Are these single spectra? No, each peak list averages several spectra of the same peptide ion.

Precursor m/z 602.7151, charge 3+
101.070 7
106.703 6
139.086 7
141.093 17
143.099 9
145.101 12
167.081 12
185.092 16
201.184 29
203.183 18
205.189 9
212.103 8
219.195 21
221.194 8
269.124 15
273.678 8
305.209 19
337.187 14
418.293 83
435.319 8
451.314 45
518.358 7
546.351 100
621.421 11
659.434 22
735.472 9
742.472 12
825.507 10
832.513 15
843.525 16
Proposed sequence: (itraq8)-LQITTLPNGLK(itraq8) [near certain]
Modified residues: an iTRAQ 8-plex tag on the N-terminus and an iTRAQ 8-plex tag on K11; Molecular formula: C68[13C]14H144N20[15N]2O22; Theoretical neutral mass: 1805.1236 Da; Intensity explained: 64%; Backbone bonds with an ion: 7 of 10
Ions assigned:
| m/z | ion |
|---|---|
| 101.070 | imm(Q) |
| 212.103 | internal PN |
| 269.124 | internal PNG |
| 305.209 | tag ion |
| 418.293 | b1 |
| 451.314 | y1 |
| 518.358 | a2 |
| 546.351 | b2 |
| 621.421 | y3 |
| 659.434 | b3 |
| 735.472 | y4 |
| 742.472 | b4-H2O |
| 832.513 | y5 |
| 843.525 | b5-H2O |

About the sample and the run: Species of origin: Arabidopsis thaliana. The spectra were recorded with HCD fragmentation.